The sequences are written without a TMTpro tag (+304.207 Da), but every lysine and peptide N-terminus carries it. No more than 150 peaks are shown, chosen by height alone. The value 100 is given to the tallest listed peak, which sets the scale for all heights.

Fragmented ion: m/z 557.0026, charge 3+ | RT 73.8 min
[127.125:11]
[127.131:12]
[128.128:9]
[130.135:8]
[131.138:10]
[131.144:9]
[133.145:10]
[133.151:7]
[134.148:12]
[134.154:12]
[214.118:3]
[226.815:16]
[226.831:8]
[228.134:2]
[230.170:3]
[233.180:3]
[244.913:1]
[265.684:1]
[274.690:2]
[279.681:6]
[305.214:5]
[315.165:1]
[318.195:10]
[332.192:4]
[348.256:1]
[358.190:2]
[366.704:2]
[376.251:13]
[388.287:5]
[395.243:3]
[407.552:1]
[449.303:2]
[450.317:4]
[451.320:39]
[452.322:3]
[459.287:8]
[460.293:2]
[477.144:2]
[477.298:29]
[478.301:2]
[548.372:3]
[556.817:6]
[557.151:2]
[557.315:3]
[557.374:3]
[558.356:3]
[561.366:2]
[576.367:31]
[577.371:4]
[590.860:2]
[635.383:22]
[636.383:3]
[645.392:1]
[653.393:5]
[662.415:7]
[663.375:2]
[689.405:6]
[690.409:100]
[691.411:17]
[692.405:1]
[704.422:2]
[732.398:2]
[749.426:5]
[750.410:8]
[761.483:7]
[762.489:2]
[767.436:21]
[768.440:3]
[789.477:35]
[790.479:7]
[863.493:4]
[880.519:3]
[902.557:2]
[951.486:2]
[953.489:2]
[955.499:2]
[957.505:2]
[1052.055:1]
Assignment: ATVNVLNW[Oxidation]K [0.90]
Mods: oxidation on W8
Chemical formula: C64[13C]14H127N15[15N]4O20
Precursor mass error: +0.2 ppm
From protein: Large ribosomal subunit protein uL4 (rplD, P61061)
Residues: 2-10
Organism: Bdellovibrio bacteriovorus
Measured neutral mass: 1667.986 Da
Residues the ladder does not order: none
Fragment ions: y1 451.320, y2 653.393, y3 767.436, y4 880.519, b1 376.251, b2 477.298, b3 576.367, b4 690.409, b5 789.477, b6 902.557, y2-H2O 635.383, y3-H2O 749.426, y3-NH3 750.410, y4-NH3 863.493, b2-H2O 459.287, a1 348.256, a2 449.303, a3 548.372, a4 662.415, a5 761.483, internal-VN 214.118, internal-LN 228.134, internal-TVN 315.165, tag ion 305.214, reporter 127.125, reporter 127.131, reporter 128.128, reporter 130.135, reporter 131.138, reporter 131.144, reporter 133.145, reporter 133.151, reporter 134.148, reporter 134.154, y1 isotope 452.322, b2-H2O isotope 460.293, b2 isotope 478.301, b3 isotope 577.371, y2-H2O isotope 636.383, b4 isotope 691.411, a5 isotope 762.489, y3 isotope 768.440, b5 isotope 790.479

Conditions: The peptides come from proteins digested with trypsin. The spectra were recorded on Orbitrap Fusion Lumos.